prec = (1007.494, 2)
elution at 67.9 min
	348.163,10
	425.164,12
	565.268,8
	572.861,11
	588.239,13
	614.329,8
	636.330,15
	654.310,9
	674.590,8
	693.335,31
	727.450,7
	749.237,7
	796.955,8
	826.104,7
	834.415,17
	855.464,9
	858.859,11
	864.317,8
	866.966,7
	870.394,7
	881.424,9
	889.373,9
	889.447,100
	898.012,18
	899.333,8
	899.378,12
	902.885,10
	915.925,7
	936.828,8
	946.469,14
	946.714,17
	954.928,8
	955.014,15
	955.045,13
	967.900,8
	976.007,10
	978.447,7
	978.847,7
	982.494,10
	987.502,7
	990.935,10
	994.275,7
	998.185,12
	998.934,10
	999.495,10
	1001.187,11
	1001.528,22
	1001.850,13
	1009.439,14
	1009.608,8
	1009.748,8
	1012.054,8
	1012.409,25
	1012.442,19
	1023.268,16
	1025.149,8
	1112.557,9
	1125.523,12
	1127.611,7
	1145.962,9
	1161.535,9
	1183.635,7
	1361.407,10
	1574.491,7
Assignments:
y8: 889.447
y6: 693.335
b8: 1012.442
b5-NH3: 588.239
b9: 1125.523
b3: 348.163
y4: 565.268
Ranked matches:
* LAM(+31.99)QEFM(+15.99)ILPVGAENFR - 40%
* other - 60%
Precursor neutral mass: 2012.973 Da

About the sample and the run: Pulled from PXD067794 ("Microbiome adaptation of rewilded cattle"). This sample is of Bos taurus origin. Peptides were generated by digestion with trypsin. Tandem mass spectra were obtained on timsTOF Pro.